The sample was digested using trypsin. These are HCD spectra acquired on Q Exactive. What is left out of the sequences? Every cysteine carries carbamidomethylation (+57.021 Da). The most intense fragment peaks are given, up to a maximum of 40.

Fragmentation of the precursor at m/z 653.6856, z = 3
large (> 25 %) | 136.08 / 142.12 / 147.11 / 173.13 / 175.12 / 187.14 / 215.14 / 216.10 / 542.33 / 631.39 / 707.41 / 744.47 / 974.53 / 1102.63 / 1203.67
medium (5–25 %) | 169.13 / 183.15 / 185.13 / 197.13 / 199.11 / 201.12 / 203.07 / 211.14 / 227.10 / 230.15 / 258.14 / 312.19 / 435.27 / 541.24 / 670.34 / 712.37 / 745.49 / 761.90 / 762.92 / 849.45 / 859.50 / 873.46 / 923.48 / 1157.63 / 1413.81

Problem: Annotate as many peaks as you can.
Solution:
175.12,y(1) +R
435.27,y(3) +FL
631.39,y(5) +PV
744.47,y(6) +I
859.50,y(7) +D
974.53,y(8) +D
1102.63,y(9) +K
1203.67,y(10) +T
1413.81,y(12) +PL
707.41,y(12)(2+)
923.48,y(16)(2+)
215.14,b(2) +IT
762.92,y(13)-H2O(2+)
197.13,b(2)-H2O
187.14,a(2)
183.15,int(PL-CO)
199.11,int(EP-CO)
203.07,int(SD)
211.14,int(PL)
227.10,int(EP)
230.15,int(TK)
312.19,int(PLT)
670.34,int(PLTKDD)

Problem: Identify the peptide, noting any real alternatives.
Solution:
#1 ITSDEPLTKDDIPVFLR	0.99

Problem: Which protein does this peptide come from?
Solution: Ataxin-10 (ATXN10, Q9UBB4), residues 254 to 270.

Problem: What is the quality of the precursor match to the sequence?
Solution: The m/z calculates to 653.6860, so the error is -0.6 ppm.

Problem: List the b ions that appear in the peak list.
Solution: b2.

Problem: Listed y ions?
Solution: y1, y3, y5, y6, y7, y8, y9, y10, y12 and y16.